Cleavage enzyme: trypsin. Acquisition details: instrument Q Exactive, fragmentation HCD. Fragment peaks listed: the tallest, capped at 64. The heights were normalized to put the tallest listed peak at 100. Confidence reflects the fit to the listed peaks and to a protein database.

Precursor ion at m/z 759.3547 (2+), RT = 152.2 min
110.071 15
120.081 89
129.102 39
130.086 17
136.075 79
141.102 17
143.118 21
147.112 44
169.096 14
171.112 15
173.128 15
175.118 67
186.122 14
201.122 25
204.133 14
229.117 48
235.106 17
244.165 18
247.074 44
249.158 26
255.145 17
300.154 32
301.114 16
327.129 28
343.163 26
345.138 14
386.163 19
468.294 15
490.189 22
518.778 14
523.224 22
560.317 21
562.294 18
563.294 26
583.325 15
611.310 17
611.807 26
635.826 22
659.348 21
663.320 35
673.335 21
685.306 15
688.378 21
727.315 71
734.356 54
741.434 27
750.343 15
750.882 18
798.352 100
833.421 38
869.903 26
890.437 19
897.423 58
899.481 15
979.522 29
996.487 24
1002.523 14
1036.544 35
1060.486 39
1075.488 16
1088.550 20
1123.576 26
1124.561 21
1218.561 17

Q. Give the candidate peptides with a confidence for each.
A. IDAGTYVAGFSNM(ox)R (confidence 0.99)

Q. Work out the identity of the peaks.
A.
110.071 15 ?
120.081 89 imm(F)
129.102 39 ?
130.086 17 ?
136.075 79 imm(Y)
141.102 17 ?
143.118 21 ?
147.112 44 ?
169.096 14 ?
171.112 15 ?
173.128 15 ?
175.118 67 y1
186.122 14 ?
201.122 25 a2
204.133 14 ?
229.117 48 b2
235.106 17 ?
244.165 18 ?
247.074 44 ?
249.158 26 ?
255.145 17 ?
300.154 32 b3
301.114 16 ?
327.129 28 ?
343.163 26 ?
345.138 14 int(DAGT)
386.163 19 ?
468.294 15 ?
490.189 22 ?
518.778 14 ?
523.224 22 y4
560.317 21 ?
562.294 18 ?
563.294 26 ?
583.325 15 ?
611.310 17 ?
611.807 26 ?
635.826 22 ?
659.348 21 ?
663.320 35 y6-CH4SO
673.335 21 ?
685.306 15 ?
688.378 21 ?
727.315 71 y6
734.356 54 y7-CH4SO
741.434 27 ?
750.343 15 parent-H2O^2
750.882 18 ?
798.352 100 y7
833.421 38 y8-CH4SO
869.903 26 ?
890.437 19 ?
897.423 58 y8
899.481 15 ?
979.522 29 ?
996.487 24 y9-CH4SO
1002.523 14 ?
1036.544 35 ?
1060.486 39 y9
1075.488 16 ?
1088.550 20 ?
1123.576 26 ?
1124.561 21 ?
1218.561 17 y11

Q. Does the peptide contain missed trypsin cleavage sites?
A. Count: 0.

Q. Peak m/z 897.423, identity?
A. m/z 897.423 is due to y8, that is, the last 8 residues (VAGFSNMR), charge 1+.

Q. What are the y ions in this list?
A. y1, y4, y6, y7, y8, y9 and y11.

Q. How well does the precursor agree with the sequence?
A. Calculated m/z 759.3563 implies an error of -2.1 ppm.